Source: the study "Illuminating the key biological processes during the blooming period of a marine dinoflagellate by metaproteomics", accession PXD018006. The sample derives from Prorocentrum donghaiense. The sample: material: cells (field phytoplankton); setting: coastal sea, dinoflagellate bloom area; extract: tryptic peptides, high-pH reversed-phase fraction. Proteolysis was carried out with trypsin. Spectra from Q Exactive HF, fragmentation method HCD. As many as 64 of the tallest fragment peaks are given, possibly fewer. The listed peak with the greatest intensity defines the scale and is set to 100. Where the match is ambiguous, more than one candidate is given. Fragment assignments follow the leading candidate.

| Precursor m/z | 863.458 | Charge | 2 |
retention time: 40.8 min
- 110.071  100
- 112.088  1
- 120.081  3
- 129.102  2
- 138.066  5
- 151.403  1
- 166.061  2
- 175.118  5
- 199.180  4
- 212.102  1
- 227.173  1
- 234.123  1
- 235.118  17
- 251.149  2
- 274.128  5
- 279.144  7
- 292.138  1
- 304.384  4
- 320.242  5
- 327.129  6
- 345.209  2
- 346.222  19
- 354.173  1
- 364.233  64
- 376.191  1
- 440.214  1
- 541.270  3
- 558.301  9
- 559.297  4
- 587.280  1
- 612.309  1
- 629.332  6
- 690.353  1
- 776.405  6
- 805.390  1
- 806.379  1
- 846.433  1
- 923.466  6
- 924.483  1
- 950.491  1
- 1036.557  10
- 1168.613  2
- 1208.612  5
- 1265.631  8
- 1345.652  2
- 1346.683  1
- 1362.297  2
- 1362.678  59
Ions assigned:
- y1, 175.118
- y5, 558.301
- y6, 629.332
- y7, 776.405
- y8, 923.466
- y9, 1036.557
- y11, 1208.612
- y12, 1265.631
- y13, 1362.678
- b2, 227.173
- b3, 364.233
- b7, 690.353
- b9, 950.491
- b11, 1168.613
- y5-NH3, 541.270
- y6-NH3, 612.309
- y13-NH3, 1345.652
- b3-H2O, 346.222
- a2, 199.180
- int. PGG, 212.102
- int. HP, 235.118
- int. IH, 251.149
- int. HPG, 292.138
- int. PGGD, 327.129
- int. PGGDL, 440.214
- int. PGGDLF, 587.280
- Imm-H, 110.071
- Imm-R-NH3, 112.088
- Imm-F, 120.081
Potential peptides:
1) LIHPGGDLFFAPASQR [firm, 99%]
Molecular formula: C80H120N22O21
Theoretical neutral mass: 1724.8998 Da
Backbone bonds with an ion: 10 of 15
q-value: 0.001
Source protein: Fatty acid desaturase domain-containing protein (PCOR1329_LOCUS24252, A0ABN9RW78)
Position in protein: 277-292
Stretches of unproven order: G6-D7, P12-Q15